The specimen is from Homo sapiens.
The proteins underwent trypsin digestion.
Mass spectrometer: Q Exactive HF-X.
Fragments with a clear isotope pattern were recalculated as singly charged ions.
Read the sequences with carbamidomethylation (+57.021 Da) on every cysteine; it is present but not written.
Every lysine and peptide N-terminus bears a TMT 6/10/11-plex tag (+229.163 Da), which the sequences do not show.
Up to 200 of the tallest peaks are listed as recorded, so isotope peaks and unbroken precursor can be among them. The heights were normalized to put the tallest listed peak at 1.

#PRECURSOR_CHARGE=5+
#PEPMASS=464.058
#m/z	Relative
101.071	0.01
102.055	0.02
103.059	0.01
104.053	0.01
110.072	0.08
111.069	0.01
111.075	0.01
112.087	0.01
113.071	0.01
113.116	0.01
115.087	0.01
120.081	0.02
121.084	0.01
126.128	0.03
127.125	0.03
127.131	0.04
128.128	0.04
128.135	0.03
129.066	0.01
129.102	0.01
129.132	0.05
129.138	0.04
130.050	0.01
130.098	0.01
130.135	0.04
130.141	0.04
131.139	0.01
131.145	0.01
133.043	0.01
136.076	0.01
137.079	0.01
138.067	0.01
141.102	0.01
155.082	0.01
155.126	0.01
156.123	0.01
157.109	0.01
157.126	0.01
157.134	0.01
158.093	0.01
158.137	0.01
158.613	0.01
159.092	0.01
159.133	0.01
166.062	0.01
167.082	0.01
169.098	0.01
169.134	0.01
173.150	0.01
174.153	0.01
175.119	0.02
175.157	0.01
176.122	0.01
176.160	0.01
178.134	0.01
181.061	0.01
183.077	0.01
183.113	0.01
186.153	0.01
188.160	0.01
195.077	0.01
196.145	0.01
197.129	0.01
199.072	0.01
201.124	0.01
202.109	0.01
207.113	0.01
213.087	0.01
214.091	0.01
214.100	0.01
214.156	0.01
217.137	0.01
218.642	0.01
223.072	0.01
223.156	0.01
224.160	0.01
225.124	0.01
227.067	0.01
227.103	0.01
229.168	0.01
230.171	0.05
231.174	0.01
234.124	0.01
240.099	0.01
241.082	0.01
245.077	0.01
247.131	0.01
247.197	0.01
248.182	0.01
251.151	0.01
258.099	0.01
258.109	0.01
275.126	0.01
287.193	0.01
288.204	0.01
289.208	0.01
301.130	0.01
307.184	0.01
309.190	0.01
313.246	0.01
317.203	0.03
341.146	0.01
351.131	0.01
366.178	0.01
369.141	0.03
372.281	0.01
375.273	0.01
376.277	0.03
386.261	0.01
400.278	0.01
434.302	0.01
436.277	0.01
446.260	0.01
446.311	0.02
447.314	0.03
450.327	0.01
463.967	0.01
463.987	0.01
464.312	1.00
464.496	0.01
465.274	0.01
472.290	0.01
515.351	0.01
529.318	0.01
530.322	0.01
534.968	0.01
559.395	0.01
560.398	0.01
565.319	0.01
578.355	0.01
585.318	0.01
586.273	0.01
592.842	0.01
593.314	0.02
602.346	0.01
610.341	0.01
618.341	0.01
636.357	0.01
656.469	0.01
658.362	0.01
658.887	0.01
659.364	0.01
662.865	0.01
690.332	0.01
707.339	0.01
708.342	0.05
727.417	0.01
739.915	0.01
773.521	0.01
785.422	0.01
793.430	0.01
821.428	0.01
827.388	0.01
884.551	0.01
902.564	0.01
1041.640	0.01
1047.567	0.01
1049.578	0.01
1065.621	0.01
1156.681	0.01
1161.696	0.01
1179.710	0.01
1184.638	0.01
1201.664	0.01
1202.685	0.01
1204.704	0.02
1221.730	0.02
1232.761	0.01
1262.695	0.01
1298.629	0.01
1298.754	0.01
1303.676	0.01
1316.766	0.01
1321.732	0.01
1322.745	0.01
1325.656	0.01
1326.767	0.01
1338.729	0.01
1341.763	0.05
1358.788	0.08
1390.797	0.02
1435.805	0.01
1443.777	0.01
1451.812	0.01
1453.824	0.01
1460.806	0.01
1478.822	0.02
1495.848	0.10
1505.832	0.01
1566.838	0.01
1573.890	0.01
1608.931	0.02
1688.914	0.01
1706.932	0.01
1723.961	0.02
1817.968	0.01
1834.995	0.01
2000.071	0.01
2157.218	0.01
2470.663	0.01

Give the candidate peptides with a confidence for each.
1) SFEDIHHYREQIKR, 99%

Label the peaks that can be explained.
- y1, 175.119
- y4, 773.521
- y5, 902.564
- y7, 1221.730
- y8, 1358.788
- y9, 1495.848
- y10, 1608.931
- y11, 1723.961
- y12(3+), 618.341
- y13, 2000.071
- b1, 317.203
- b3, 593.314
- b4, 708.342
- b5, 821.428
- y1-H2O, 157.109
- y1-NH3, 158.093
- y2-NH3, 515.351
- y5-H2O, 884.551
- y6-NH3, 1041.640
- y7-NH3, 1204.704
- y8-NH3, 1341.763
- y9-NH3, 1478.822
- y9-NH3(2+), 739.915
- y11-NH3, 1706.932
- y12-H2O, 1834.995
- b2-H2O, 446.260
- b4-H2O, 690.332
- a1, 289.208
- a2, 436.277
- a3, 565.319
- a5, 793.430
- internal-IH-CO, 223.156
- internal-ED-H2O, 227.067
- internal-EQ-H2O, 240.099
- internal-ED, 245.077
- internal-HH-CO, 247.131
- internal-IH, 251.151
- internal-EQ, 258.109
- internal-HH, 275.126
- internal-HY, 301.130
- internal-DIH, 366.178
- internal-HYRE, 586.273
- imm Q, 101.071
- imm E, 102.055
- imm H, 110.072
- imm R-NH3, 112.087
- imm F, 120.081
- imm Y, 136.076
- whole tag, 230.171
- reporter, 126.128
- reporter, 127.125
- reporter, 127.131
- reporter, 128.128
- reporter, 128.135
- reporter, 129.132
- reporter, 129.138
- reporter, 130.135
- reporter, 130.141
- reporter, 131.139
- reporter, 131.145
- imm E M+1, 103.059
- imm H M+1, 111.075
- imm F M+1, 121.084
- imm Y M+1, 137.079
- y1 M+1, 176.122
- internal-IH-CO M+1, 224.160
- whole tag M+1, 231.174